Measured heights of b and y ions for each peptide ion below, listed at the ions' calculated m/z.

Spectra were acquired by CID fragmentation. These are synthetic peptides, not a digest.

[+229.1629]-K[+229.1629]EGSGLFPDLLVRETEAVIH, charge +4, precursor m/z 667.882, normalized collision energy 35
269.161 2 y2
358.739 2 b2(2+)
515.818 2 b6(2+)
589.353 7 b7(2+)
624.377 2 b13(3+)
640.372 8 y11(2+)
695.393 15 b9(2+)
744.088 16 b16(3+)
751.935 3 b10(2+)
767.767 59 b17(3+)
800.789 100 b18(3+)
808.477 2 b11(2+)
838.484 40 b19(3+)
977.026 1 y18(2+)
1115.628 2 b16(2+)
1151.146 13 b17(2+)
1200.681 21 b18(2+)

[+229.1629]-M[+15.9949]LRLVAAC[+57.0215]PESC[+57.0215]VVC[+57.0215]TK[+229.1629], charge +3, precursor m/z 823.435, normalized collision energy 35
376.276 33 y1
477.323 33 y2
580.828 22 b8(2+)
637.354 100 y3
654.828 33 y9(2+)
693.875 44 b10(2+)
734.843 11 y10(2+)
736.422 100 y4
737.391 56 b11(2+)
770.362 33 y11(2+)
805.881 22 y12(2+)
817.407 11 b12(2+)
835.491 56 y5
866.941 33 b13(2+)
916.475 78 b14(2+)
995.522 11 y6
996.490 22 b15(2+)
1000.617 11 b7
1047.014 11 b16(2+)
1082.554 22 y7
1160.648 11 b8
1308.649 22 y9

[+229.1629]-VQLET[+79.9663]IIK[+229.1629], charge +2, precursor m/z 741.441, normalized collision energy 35
329.239 21 b1
376.276 100 y1
392.233 2 y4(2+)
456.754 6 y5(2+)
457.297 18 b2
489.360 61 y2
513.296 14 y6(2+)
570.381 26 b3
577.325 5 y7(2+)
602.444 94 y3
699.424 55 b4
783.458 43 y4
880.438 4 b5
912.500 5 y5
993.522 3 b6
1025.584 8 y6
1106.606 41 b7

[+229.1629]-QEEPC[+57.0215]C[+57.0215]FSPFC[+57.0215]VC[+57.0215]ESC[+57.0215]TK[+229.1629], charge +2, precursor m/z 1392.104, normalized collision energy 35
477.323 9 y2
487.271 18 b2
616.314 77 b3
637.354 18 y3
710.317 4 y9(2+)
713.367 5 b4
724.386 37 y4
758.843 4 y10(2+)
802.359 5 y11(2+)
853.429 18 y5
873.397 14 b5
875.894 4 y12(2+)
1013.459 56 y6
1033.428 30 b6
1035.924 9 y14(2+)
1084.451 30 y15(2+)
1112.528 33 y7
1148.972 12 y16(2+)
1180.496 46 b7
1213.493 4 y17(2+)
1267.528 77 b8
1272.558 47 y8
1364.581 9 b9
1419.627 9 y9
1511.650 19 b10
1516.680 100 y10
1603.712 63 y11
1671.680 9 b11
1750.780 16 y12
1770.749 23 b12
1910.811 11 y13
1930.779 4 b13

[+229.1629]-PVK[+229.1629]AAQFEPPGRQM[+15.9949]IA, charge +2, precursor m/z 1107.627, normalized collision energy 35
426.291 2 b2
634.334 1 y5
783.549 9 b3
788.408 2 y7
854.586 7 b4
869.014 12 b12(2+)
885.461 51 y8
925.624 7 b5
933.044 7 b13(2+)
1006.561 9 b14(2+)
1014.504 5 y9
1053.682 9 b6
1063.103 16 b15(2+)
1161.572 3 y10
1200.750 11 b7
1289.631 2 y11
1329.793 100 b8
1360.668 2 y12
1426.846 3 b9
1431.705 4 y13

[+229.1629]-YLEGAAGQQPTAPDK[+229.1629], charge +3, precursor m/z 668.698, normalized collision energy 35
294.681 4 y3(2+)
330.200 3 y4(2+)
376.276 9 y1
429.250 43 y6(2+)
491.303 3 y2
493.279 11 y7(2+)
506.318 4 b2
557.309 2 y8(2+)
585.819 5 y9(2+)
588.355 100 y3
621.338 5 y10(2+)
635.360 8 b3
656.857 14 y11(2+)
692.382 2 b4
760.440 2 y5
763.419 14 b5
806.431 2 y14(2+)
834.456 22 b6
857.493 60 y6
891.477 5 b7
985.552 1 y7
1019.536 13 b8
1147.594 33 b9
1416.732 1 b12

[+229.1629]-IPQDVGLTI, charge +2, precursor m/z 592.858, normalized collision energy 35
233.150 47 y2
343.254 27 b1
346.234 2 y3
403.255 10 y4
502.324 6 y5
568.366 6 b3
617.350 2 y6
683.393 8 b4
782.461 37 b5
839.482 20 b6
842.462 27 y8
952.567 100 b7

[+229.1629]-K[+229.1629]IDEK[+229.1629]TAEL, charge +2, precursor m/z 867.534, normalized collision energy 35
517.782 5 y7(2+)
574.324 1 y8(2+)
587.428 18 b1
651.423 12 b5(2+)
700.512 8 b2
701.947 13 b6(2+)
737.466 20 b7(2+)
790.487 21 y5
801.987 100 b8(2+)
815.539 67 b3
919.530 46 y6
944.582 7 b4
1034.557 9 y7
1147.641 13 y8

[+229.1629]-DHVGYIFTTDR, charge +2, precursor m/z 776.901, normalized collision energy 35
290.146 3 y2
320.158 10 y5(2+)
345.197 80 b1
376.701 18 y6(2+)
391.194 9 y3
401.208 29 b5(2+)
457.750 17 b6(2+)
458.232 17 y7(2+)
482.256 65 b2
486.743 3 y8(2+)
492.241 8 y4
531.284 7 b7(2+)
536.277 4 y9(2+)
581.324 39 b3
604.807 15 y10(2+)
632.332 8 b9(2+)
638.346 35 b4
639.310 32 y5
689.846 15 b10(2+)
752.394 42 y6
801.409 35 b5
914.493 41 b6
915.457 28 y7
972.479 100 y8
1061.562 31 b7
1071.547 37 y9
1162.609 5 b8
1208.606 87 y10
1263.657 2 b9
1378.684 83 b10

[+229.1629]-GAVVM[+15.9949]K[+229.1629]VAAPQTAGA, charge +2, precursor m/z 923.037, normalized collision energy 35
287.192 2 b1
319.161 1 y4
358.229 9 b2
447.220 2 y5
457.297 16 b3
544.273 68 y6
556.366 15 b4
580.367 19 b7(2+)
615.310 21 y7
615.886 36 b8(2+)
645.358 1 y11(2+)
651.404 56 b9(2+)
686.347 12 y8
699.931 5 b10(2+)
703.401 5 b5
763.960 32 b11(2+)
779.945 3 y14(2+)
785.415 3 y9
814.484 39 b12(2+)
850.003 84 b13(2+)
878.513 38 b14(2+)
1060.659 10 b6
1142.673 8 y10
1159.727 24 b7
1230.764 43 b8
1289.708 7 y11
1301.802 100 b9
1388.777 6 y12
1487.845 2 y13
1526.913 1 b11

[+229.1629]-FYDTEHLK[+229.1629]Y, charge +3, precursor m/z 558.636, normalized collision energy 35
377.239 3 b1
395.245 42 y4(2+)
459.766 3 y5(2+)
510.290 76 y6(2+)
511.743 100 b6(2+)
539.339 100 y2
540.302 37 b2
568.285 21 b7(2+)
652.423 66 y3
655.329 71 b3
756.377 8 b4
789.482 11 y4
885.419 66 b5

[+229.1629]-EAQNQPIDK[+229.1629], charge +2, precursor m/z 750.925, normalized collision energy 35
359.213 21 b1
376.276 87 y1
430.250 15 b2
491.303 16 y2
558.308 18 b3
604.387 4 y3
672.351 37 b4
701.440 98 y4
800.410 81 b5
829.498 9 y5
897.463 3 b6
943.541 20 y6
1010.547 22 b7
1071.600 7 y7
1125.574 100 b8
1142.637 17 y8

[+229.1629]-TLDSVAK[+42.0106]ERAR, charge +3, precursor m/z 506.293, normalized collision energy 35
175.119 4 y1
201.632 5 y3(2+)
246.156 2 y2
331.218 3 b1
351.206 2 y5(2+)
386.725 4 y6(2+)
402.257 2 y3
436.259 2 y7(2+)
444.302 3 b2
479.775 100 y8(2+)
493.790 1 b7(2+)
531.300 3 y4
537.289 2 y9(2+)
558.311 2 b8(2+)
559.329 36 b3
593.831 5 y10(2+)
636.361 13 b9(2+)
646.361 12 b4
671.880 10 b10(2+)
701.405 1 y5
745.429 6 b5
772.442 2 y6
816.466 2 b6